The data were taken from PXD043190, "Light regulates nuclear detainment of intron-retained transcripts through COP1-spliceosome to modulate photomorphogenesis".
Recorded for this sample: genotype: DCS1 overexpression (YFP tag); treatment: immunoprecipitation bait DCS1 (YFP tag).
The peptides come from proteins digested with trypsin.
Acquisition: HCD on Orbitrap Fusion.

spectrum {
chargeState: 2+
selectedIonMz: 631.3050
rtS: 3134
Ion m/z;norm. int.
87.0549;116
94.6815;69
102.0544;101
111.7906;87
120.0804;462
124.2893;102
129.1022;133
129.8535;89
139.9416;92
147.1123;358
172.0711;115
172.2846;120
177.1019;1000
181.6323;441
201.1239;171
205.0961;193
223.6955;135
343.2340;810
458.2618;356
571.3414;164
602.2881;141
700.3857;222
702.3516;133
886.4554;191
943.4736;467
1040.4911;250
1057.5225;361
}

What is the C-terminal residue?
Lysine (K)

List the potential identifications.
GFNGGEEIDPVK (99%)

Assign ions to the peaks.
y1 147.11
y3 343.23
y4 458.26
y5 571.34
y6 700.39
y8 886.46
y9 943.47
y10 1057.52
b2 205.10
y1-H2O 129.10
y10-NH3 1040.49
a2 177.10
internal NG 172.07
immonium N 87.05
immonium E 102.05
immonium F 120.08

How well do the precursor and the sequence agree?
The computed m/z is 631.3066; the error is therefore -2.5 ppm.

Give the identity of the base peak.
m/z 177.1019, ion a2, the first 2 residues (GF), charge 1+, minus CO.